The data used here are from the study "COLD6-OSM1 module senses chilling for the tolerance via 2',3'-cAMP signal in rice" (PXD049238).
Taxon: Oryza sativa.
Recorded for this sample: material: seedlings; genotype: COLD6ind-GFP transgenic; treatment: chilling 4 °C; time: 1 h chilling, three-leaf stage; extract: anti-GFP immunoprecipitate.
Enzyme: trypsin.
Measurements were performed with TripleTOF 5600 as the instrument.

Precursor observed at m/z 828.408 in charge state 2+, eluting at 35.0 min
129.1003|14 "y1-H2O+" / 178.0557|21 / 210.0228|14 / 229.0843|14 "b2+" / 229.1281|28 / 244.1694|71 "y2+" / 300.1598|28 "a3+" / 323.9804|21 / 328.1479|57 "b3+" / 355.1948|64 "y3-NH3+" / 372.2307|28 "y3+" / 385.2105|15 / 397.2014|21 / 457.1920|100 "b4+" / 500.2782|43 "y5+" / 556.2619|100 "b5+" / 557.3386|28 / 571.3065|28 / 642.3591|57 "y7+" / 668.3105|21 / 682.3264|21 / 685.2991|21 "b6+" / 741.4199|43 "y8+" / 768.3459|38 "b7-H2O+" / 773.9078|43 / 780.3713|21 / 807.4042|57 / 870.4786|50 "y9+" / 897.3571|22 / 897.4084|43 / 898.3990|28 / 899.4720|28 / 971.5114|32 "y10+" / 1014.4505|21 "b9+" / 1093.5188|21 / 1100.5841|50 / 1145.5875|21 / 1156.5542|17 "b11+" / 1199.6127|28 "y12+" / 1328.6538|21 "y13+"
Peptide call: (+42.01)-ADVEVETEVAAGAQPK
Estimated confidence: 0.99
Theoretical neutral mass: 1654.8050 Da
Bond coverage: 11 of 15
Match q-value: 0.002
Protein's organism: Oryza sativa
Neutral mass: 1654.801 Da
Stretches of unproven order: A1-D2, G12-A13, P15-K16